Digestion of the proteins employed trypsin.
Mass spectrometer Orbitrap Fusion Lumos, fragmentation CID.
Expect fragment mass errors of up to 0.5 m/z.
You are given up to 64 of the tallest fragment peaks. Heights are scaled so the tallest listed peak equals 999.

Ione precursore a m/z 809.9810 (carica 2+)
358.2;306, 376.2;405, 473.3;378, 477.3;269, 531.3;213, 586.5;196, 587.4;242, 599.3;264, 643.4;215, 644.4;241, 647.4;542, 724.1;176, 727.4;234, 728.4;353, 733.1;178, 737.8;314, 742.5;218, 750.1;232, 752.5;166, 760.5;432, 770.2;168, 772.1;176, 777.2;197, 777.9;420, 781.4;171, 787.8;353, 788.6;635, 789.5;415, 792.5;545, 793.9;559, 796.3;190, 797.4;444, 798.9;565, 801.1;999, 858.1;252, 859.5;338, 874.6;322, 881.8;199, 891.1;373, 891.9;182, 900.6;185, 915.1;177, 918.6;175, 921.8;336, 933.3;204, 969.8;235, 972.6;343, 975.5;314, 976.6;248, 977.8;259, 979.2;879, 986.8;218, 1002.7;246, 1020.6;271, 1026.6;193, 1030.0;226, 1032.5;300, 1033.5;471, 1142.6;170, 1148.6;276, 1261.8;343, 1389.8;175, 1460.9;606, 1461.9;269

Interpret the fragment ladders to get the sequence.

Converting the precursor at m/z 809.9810 (2+) to neutral mass gives 1617.947 Da.

y ladder, starting at 19.018 for water plus a proton, read from the C-terminus:
y1 376.2: +357.2 = K(+229.16)
y2 477.3: +101.1 = T
y4 647.4: +170.1 = a gap that fits A + V, or G + L/I (order open)
y5 760.5: +113.1 = L/I
y7 1020.6: +260.1 = a gap that fits E + M, or F + L/I, or L/I + M(+15.99), or P + Y (order open)
y8 1148.6: +128.0 = Q
y9 1261.8: +113.2 = L/I
MH+ - last y ion: 357.2 = Q with the terminal +229.16

b ladder as read from the N-terminus, with a proton (1.007) as the base:
b1 358.2: +357.2 = Q with the terminal +229.16
b3 599.3: +241.1 = a gap that fits L/I + Q (order open)
b4 728.4: +129.1 = E
b5 859.5: +131.1 = M
b6 972.6: +113.1 = L/I
b8 1142.6: +170.0 = a gap that fits A + V, or G + L/I (order open)
Spacing between the final b ion and MH+ minus water: 458.3 = a gap that fits K(+229.16) + T (order open)

Sequence with mass gaps: [+229.1629]-QLQEML[170.0 Da]TK[+229.1629]. Any L could be I.

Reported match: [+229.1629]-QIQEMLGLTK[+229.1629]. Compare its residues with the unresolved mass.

- GL: calculated 170.106, observed 170.0
Calculated mass 1617.953 Da; observed 1617.947 Da.

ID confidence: confident
Assigned peaks:
376.2 → y1
477.3 → y2
647.4 → y4
760.5 → y5
1020.6 → y7
1148.6 → y8
1261.8 → y9
358.2 → b1
599.3 → b3
728.4 → b4
859.5 → b5
972.6 → b6
1142.6 → b8
742.5 → y5-18
801.1 → precursor-18(2+)